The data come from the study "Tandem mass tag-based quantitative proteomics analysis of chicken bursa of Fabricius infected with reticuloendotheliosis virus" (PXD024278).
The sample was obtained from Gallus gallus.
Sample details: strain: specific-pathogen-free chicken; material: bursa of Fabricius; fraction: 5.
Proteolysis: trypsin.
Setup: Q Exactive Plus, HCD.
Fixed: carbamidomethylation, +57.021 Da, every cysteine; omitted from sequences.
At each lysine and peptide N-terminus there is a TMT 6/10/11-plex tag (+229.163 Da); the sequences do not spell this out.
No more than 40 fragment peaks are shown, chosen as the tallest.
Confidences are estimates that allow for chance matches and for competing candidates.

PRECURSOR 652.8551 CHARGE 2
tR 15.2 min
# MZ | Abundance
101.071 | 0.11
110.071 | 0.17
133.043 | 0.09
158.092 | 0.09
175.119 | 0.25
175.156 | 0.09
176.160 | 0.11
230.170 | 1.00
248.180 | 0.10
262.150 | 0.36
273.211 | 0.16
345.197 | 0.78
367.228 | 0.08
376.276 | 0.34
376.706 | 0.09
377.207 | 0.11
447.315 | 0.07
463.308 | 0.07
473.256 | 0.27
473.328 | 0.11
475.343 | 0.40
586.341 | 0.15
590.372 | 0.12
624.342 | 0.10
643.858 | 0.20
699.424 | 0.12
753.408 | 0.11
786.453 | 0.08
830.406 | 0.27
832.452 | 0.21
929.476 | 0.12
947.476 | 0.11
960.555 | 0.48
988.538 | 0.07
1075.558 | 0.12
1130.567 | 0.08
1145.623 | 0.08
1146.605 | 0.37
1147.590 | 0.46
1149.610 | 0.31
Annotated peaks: [(175.119, "y1"), (262.150, "y2"), (832.452, "y7"), (947.476, "y8"), (473.256, "b2"), (586.341, "b3"), (699.424, "b4"), (786.453, "b5"), (158.092, "y1-NH3"), (929.476, "y8-H2O"), (101.071, "imm Q"), (230.170, "whole tag")]
Proposed peptide: QDLLSQESR (high)
Elemental formula: C51[13C]4H94N15[15N]O20; Error: +1.7 ppm; Intensity explained: 34%; Bond coverage: 7 of 8; Organism: Gallus gallus